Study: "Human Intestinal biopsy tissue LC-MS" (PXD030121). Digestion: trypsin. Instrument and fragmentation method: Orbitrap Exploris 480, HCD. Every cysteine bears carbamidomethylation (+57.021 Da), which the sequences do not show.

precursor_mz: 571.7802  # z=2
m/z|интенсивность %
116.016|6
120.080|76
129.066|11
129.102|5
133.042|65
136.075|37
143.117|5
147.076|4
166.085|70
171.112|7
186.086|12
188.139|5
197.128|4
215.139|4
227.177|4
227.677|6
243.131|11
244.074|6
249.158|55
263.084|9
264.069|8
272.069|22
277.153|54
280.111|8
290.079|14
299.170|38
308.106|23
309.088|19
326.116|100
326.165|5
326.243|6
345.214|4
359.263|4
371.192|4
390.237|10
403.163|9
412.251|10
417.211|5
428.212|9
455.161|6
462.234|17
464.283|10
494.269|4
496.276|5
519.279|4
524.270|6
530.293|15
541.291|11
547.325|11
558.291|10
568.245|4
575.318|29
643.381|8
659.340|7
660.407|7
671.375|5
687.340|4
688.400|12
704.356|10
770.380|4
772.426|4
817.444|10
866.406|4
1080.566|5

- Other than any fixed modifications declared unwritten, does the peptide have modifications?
  Negative.

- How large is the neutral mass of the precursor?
  Result 1141.546 Da; calc: (m/z − 1.00728) × 2.

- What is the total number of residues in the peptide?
  It has 9 residues.

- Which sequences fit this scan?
  1. IYLGQLECF - 99%

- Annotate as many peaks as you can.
  326.116 y2+, 120.080 immonium F, 166.085 y1+, 133.042 immonium C(cam), 249.158 a2+, 277.153 b2+, 299.170 internal-LGQ, 136.075 immonium Y, 575.318 b5+, 308.106 y2-H2O+, 272.069 internal-EC-H2O, 462.234 internal-YLGQ, 290.079 internal-EC, 688.400 b6+, 186.086 internal-GQ, 547.325 a5+, 243.131 internal-LE, 412.251 internal-LGQL, 817.444 b7+, 390.237 b3+, 558.291 b5-NH3+, 403.163 internal-LEC, 428.212 internal-GQLE, 660.407 a6+, 171.112 internal-LG, 455.161 y3+, 143.117 internal-LG-CO, 671.375 b6-NH3+, 568.245 y4+, 866.406 y7+, 215.139 internal-LE-CO, 371.192 internal-QLE

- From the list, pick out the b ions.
  b2, b3, b5, b6 and b7.